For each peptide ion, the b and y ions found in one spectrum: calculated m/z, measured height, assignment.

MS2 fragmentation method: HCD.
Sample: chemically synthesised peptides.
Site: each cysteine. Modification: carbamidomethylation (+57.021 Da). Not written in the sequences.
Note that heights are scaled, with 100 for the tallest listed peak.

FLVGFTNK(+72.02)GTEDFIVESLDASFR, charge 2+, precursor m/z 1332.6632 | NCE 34
175.119 72 y1+
261.160 58 b2+
480.257 100 y4+
924.442 75 y8+
1023.511 57 y9+
1136.595 46 y10+
1685.802 74 y15+

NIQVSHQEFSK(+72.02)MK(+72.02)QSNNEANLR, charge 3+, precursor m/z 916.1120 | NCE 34
175.119 33 y1+
228.134 12 b2+
288.203 17 y2+
356.193 12 b3+
402.246 16 y3+
473.283 28 y4+
602.326 17 y5+
716.369 24 y6+
807.411 17 b7+
830.411 34 y7+
917.444 100 y8+
936.453 32 b8+
1045.502 93 y9+
1083.522 21 b9+
1170.554 17 b10+
1245.618 40 y10+
1370.670 21 b11+
1376.659 30 y11+
1501.710 12 b12+

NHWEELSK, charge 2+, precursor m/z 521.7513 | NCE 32
147.113 88 y1+
234.145 46 y2+
252.109 100 b2+
347.229 18 y3+
405.182 11 b6++
438.188 17 b3+
464.730 49 y7++
476.271 12 y4+
567.231 16 b4+
605.314 15 y5+
696.274 18 b5+
791.393 70 y6+
809.358 8 b6+
896.390 4 b7+
928.452 3 y7+

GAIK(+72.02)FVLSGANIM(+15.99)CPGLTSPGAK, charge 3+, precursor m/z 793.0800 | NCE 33
129.066 4 b2+
147.113 16 y1+
242.150 17 b3+
372.224 72 y4+
414.235 16 y9++
442.266 18 b4+
459.256 21 y5+
560.304 26 y6+
589.334 20 b5+
673.388 9 y7+
688.403 20 b6+
730.409 23 y8+
827.462 100 y9+
1016.578 16 b10+
1130.620 7 b11+
1243.704 8 b12+

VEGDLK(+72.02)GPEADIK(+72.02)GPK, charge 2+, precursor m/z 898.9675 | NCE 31
147.113 13 y1+
229.118 22 b2+
244.166 6 y2+
286.140 7 b3+
301.187 12 y3+
401.167 17 b4+
465.251 1 y8++
499.245 1 b9++
501.303 12 y4+
514.251 16 b5+
614.387 11 y5+
642.346 4 y11++
714.367 12 b6+
729.414 4 y6+
771.388 5 b7+
777.388 1 b14++
800.451 12 y7+
825.915 1 b15++
849.433 6 y15++
868.441 2 b8+
929.494 2 y8+
997.484 1 b9+
1026.547 29 y9+
1083.568 100 y10+
1283.684 31 y11+
1296.632 1 b12+
1396.768 4 y12+
1568.817 1 y14+

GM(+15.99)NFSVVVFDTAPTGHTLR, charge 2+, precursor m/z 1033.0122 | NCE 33
175.119 15 y1+
205.064 20 b2+
288.203 4 y2+
319.107 24 b3+
389.251 6 y3+
466.175 15 b4+
526.310 4 y4+
583.331 5 y5+
652.276 4 b6+
684.379 3 y6+
751.344 5 b7+
781.432 52 y7+
852.469 22 y8+
953.516 63 y9+
1068.543 42 y10+
1215.612 90 y11+
1314.680 100 y12+
1413.749 79 y13+
1512.817 19 y14+
1599.849 32 y15+

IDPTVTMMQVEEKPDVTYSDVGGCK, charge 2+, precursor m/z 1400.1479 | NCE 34
229.118 11 b2+
307.143 17 y2+
364.165 15 y3+
421.186 77 y4+
520.255 61 y5+
526.287 17 b5+
627.335 20 b6+
635.282 18 y6+
722.314 27 y7+
758.375 21 b7+
885.377 28 y8+
889.416 17 b8+
986.425 27 y9+
1017.474 16 b9+
1085.493 15 y10+
1297.573 100 y12+
1425.668 19 y13+
1554.710 11 y14+
1782.821 17 y16+

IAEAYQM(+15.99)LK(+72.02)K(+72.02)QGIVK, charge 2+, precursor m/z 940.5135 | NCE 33
147.113 30 y1+
185.128 82 b2+
246.181 50 y2+
314.171 60 b3+
359.265 6 y3+
385.208 37 b4+
416.287 50 y4+
544.345 45 y5+
676.330 7 b6+
744.461 100 y6+
944.578 71 y7+
1057.662 61 y8+
1204.697 48 y9+
1332.755 25 y10+
1495.819 20 y11+
1566.856 14 y12+

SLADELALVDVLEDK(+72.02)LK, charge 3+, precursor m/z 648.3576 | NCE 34
147.113 11 y1+
201.123 34 b2+
260.197 14 y2+
272.160 6 b3+
387.187 9 b4+
409.237 5 y6++
460.313 30 y3+
516.230 11 b5+
575.340 51 y4+
629.314 17 b6+
700.351 37 b7+
704.383 95 y5+
813.435 19 b8+
817.467 100 y6+
912.504 5 b9+
916.535 30 y7+
1027.531 5 b10+
1031.562 76 y8+
1130.630 26 y9+
1243.714 11 y10+
1314.751 8 y11+